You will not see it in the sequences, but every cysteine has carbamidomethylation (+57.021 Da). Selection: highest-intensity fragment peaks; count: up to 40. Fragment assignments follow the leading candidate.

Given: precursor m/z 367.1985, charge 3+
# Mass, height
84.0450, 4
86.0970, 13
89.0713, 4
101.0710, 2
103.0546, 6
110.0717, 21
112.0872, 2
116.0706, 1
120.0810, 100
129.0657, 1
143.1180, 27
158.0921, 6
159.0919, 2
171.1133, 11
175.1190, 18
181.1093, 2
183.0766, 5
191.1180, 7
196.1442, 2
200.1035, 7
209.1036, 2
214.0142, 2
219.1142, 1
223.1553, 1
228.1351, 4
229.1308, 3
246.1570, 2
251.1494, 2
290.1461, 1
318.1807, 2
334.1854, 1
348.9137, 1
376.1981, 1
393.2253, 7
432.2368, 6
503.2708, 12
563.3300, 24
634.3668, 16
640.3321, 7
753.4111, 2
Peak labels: 175.1190 -> y1, 432.2368 -> y3, 503.2708 -> y4, 640.3321 -> y5, 753.4111 -> y6, 219.1142 -> b2, 158.0921 -> y1-NH3, 191.1180 -> a2, 181.1093 -> int. HA-CO, 200.1035 -> int. AQ, 209.1036 -> int. HA, 223.1553 -> int. LH-CO, 251.1494 -> int. LH, 393.2253 -> int. LHAA, 84.0450 -> immonium Q-NH3, 86.0970 -> immonium L/I, 101.0710 -> immonium Q, 110.0717 -> immonium H, 112.0872 -> immonium R-NH3, 120.0810 -> immonium F, 159.0919 -> immonium W
ID: FAQLHAAWR
Posterior probability: 95%
Calculated monoisotopic mass: 1098.5723 Da
Precursor error: +1.2 ppm
Share of listed intensity explained: 66%
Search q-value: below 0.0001
Observed mass: 1098.574 Da
Residues the ladder does not order: F1-A2, A7-W8

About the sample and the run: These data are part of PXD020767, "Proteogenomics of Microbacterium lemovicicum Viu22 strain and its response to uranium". The sample was sourced from Microbacterium sp. LEw-1055. Proteins separated by SDS-PAGE, bands sliced and digested with trypsin; peptides analysed by nanoLC-MS/MS on a Q Exactive HF with a 180-min gradient. Experimental condition: strain: Viu22. Digestion was done with trypsin. The spectra were recorded on Q Exactive HF.